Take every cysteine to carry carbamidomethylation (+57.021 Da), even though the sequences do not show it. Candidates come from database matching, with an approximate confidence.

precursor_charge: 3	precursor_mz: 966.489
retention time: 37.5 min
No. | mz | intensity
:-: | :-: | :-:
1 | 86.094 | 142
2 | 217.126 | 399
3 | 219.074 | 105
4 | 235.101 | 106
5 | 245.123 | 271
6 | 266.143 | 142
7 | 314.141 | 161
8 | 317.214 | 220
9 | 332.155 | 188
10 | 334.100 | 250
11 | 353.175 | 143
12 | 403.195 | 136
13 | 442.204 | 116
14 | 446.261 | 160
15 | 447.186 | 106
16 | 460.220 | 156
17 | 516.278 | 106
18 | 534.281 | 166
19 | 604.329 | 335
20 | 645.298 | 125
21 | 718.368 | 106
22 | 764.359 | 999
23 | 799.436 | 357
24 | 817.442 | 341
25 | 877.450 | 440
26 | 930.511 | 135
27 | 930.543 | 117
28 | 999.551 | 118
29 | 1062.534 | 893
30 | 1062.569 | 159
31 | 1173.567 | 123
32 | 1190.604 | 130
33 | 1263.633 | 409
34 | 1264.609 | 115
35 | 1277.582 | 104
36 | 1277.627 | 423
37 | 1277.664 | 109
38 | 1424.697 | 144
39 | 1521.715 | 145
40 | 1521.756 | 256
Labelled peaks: 317.214 y3, 446.261 y4, 604.329 y6, 764.359 y7, 877.450 y8, 1062.534 y10, 1190.604 y11, 1277.627 y12, 1424.697 y13, 1521.756 y14, 718.368 b7, 817.442 b8, 930.543 b9, 1263.633 b12, 1173.567 y11-NH3, 799.436 b8-H2O, 999.551 b10-H2O, 460.220 int(PFSQ), 645.298 int(PFSQGQ), 86.094 immonium L/I
Peptide matches:
1. LPSVSFSVISMDLPFSQGQICGTEGIK - confident, 98%
Elemental formula: C128H205N31O41S2
Calculated mass: 2896.4351 Da
Intensity explained: 65%
Cleavages seen: 14 of 26
Neutral mass: 2896.445 Da

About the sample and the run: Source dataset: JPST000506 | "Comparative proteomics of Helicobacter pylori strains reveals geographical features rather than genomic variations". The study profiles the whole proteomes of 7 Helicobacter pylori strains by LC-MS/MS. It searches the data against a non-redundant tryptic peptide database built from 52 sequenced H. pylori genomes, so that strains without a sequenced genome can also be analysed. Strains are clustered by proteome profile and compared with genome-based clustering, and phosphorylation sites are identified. Experimental condition: organism: Helicobacter pylori. Protein cleavage by trypsin.